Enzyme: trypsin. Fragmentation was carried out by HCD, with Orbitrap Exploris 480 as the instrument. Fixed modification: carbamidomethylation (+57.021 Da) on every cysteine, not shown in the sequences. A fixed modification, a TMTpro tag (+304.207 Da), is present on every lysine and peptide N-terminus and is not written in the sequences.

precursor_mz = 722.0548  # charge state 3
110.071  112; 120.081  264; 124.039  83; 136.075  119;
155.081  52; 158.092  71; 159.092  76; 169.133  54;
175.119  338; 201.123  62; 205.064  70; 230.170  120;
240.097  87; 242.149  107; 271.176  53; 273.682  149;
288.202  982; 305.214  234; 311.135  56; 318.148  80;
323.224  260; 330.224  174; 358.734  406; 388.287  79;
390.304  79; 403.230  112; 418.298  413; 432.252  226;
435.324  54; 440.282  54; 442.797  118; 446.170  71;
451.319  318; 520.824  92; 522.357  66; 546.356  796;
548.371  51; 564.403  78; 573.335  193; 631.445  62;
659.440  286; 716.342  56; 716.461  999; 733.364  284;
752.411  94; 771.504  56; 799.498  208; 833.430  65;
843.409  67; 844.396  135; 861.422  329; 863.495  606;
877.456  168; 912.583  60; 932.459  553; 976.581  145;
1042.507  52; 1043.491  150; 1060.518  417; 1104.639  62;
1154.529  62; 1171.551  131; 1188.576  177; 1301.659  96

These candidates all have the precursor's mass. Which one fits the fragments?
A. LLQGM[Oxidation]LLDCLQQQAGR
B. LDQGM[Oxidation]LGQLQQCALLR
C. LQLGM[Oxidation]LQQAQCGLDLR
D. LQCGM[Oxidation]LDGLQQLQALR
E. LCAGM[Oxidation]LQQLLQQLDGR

C, namely LQLGM[Oxidation]LQQAQCGLDLR. The number of matched b and y ions is 8 for A, 3 for B, 17 for C, 4 for D and 2 for E.

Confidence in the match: 0.99
Marked peaks: 716.46 b4, 288.20 y2, 546.36 b2, 863.50 b5, 932.46 y8, 1060.52 y9, 418.30 b1, 175.12 y1, 861.42 y7, 659.44 b3, 733.36 y6, 305.21 tag ion, 799.50 b5-CH4SO, 573.34 y5, 1188.58 y10, 1043.49 y9-NH3, 976.58 b6, 844.40 y7-NH3, 1171.55 y10-NH3, 403.23 y3, 242.15 internal QL, 1301.66 y11, 318.15 internal LGM[Oxidation], 390.30 a1, 158.09 y1-NH3, 446.17 internal CGLD, 205.06 internal GM[Oxidation], 843.41 y7-H2O, 631.45 a3, 1104.64 b7, 912.58 b6-CH4SO, 716.34 y6-NH3, 271.18 y2-NH3, 1042.51 y9-H2O